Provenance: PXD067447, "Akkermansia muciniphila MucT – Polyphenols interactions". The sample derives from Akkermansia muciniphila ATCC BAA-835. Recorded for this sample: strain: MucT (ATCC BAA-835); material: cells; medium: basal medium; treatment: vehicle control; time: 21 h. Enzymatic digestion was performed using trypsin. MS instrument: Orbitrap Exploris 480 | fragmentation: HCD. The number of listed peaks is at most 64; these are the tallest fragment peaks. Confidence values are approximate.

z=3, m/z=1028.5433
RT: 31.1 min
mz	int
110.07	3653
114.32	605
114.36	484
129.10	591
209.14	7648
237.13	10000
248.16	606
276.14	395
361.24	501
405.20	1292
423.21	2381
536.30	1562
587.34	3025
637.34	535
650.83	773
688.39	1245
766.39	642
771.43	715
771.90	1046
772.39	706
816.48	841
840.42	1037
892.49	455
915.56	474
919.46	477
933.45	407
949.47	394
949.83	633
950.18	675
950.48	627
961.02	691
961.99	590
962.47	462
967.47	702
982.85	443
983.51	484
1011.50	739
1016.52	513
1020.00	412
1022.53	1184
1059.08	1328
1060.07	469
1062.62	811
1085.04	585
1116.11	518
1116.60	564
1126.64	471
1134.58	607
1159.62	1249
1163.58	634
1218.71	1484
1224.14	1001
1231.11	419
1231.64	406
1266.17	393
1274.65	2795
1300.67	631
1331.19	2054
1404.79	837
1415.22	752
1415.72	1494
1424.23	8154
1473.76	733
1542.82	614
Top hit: HVWLTESNPVHIEHWGVFVKTPEITK
P(correct): 99%
Alternative assignments: none found
Chemical formula: C145H215N37O38; Calculated mass: 3082.6029 Da; Intensity explained: 84%; Backbone bonds with an ion: 20 of 25; Measured neutral mass: 3082.608 Da
Assigned peaks: 237.13 = b2, 1424.23 = y24++, 209.14 = a2, 110.07 = immonium H, 587.34 = y5, 1274.65 = y22++, 423.21 = b3, 1331.19 = y23++, 536.30 = b4, 1415.72 = y24-NH3++, 1218.71 = y11, 1059.08 = y18++, 405.20 = b3-H2O, 1159.62 = y20++, 688.39 = y6, 1022.53 = parent-H2O+++, 840.42 = b14++, 1224.14 = y21++, 816.48 = y7, 1404.79 = y12, 1062.62 = y9, 650.83 = b11++, 1415.22 = y24-H2O++, 1011.50 = b17++, 771.43 = y13++, 967.47 = b8, 961.02 = y16++, 766.39 = b6, 1163.58 = b10, 1134.58 = b19++, 248.16 = y2, 129.10 = y1-H2O, 1085.04 = b18++, 637.34 = b5, 1116.11 = y19++, 361.24 = y3, 915.56 = y8, 892.49 = y15++, 982.85 = y25+++, 933.45 = b15++, 949.47 = b8-H2O